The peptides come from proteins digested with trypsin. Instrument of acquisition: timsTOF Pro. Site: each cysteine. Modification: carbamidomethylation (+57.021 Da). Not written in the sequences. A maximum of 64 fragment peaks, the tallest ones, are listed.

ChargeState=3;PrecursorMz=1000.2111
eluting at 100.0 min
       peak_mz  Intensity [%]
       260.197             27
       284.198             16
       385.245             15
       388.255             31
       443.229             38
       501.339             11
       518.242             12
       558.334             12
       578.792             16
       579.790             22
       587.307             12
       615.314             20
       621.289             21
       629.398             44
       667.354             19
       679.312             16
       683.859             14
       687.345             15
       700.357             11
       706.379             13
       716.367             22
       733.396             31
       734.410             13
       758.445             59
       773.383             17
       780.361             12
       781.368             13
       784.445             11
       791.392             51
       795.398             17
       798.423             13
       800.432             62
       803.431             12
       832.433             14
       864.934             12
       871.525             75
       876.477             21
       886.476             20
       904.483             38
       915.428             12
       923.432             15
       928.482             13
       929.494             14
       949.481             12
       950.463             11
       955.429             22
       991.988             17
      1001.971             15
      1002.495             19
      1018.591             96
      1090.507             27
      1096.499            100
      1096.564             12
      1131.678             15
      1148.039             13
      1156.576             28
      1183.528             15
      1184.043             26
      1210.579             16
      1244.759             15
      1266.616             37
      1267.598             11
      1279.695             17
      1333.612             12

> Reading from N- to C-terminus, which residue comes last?
Residue: lysine (K).

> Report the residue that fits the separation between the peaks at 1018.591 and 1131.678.
Gap 113.087: leucine or isoleucine (L/I), residue mass 113.084.

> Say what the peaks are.
y2 at 260.20, y3 at 388.26, b4 at 443.23, y4 at 501.34, y5 at 629.40, b6 at 687.35, y6 at 758.45, b7 at 800.43, y7 at 871.53, b8 at 928.48, y8 at 1018.59, y9 at 1131.68, b10 at 1156.58, y10 at 1244.76

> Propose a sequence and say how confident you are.
1) LNQSPFIQNNPLVECLLFLEQIQLK | 99%